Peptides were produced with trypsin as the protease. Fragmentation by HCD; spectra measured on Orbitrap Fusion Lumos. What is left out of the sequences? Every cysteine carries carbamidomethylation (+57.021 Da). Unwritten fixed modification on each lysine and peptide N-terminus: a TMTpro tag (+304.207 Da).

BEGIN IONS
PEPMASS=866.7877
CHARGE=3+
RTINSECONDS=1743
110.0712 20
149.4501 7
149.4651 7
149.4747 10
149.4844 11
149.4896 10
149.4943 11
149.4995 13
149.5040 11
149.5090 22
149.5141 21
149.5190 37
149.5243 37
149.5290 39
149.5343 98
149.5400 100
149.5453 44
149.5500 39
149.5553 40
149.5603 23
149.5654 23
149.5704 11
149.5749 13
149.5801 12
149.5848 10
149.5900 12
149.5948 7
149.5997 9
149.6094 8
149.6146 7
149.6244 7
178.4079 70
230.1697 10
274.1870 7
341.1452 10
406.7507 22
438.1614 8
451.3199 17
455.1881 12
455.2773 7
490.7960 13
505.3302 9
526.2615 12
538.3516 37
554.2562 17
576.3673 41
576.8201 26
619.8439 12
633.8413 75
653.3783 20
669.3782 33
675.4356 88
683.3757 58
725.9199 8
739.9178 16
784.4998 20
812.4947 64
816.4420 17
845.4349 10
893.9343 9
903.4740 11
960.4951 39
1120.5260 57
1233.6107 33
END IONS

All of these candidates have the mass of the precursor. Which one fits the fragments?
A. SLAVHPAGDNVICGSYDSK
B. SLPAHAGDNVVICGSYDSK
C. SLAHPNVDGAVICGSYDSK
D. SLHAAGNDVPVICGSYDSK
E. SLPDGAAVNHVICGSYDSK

A.

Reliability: very high
Fragment ions: Imm-H = 110.0712; internal PAGD = 341.1452; b5++ = 406.7507; y1 = 451.3199; internal PAGDN = 455.1881; b6++ = 455.2773; b7++ = 490.7960; b2 = 505.3302; y2 = 538.3516; internal PAGDNV = 554.2562; b3 = 576.3673; b9++ = 576.8201; b10++ = 633.8413; y3 = 653.3783; b4 = 675.4356; b11++ = 683.3757; b12++ = 739.9178; a5 = 784.4998; b5 = 812.4947; y4 = 816.4420; y14++ = 893.9343; y5 = 903.4740; y6 = 960.4951; y7 = 1120.5260; y8 = 1233.6107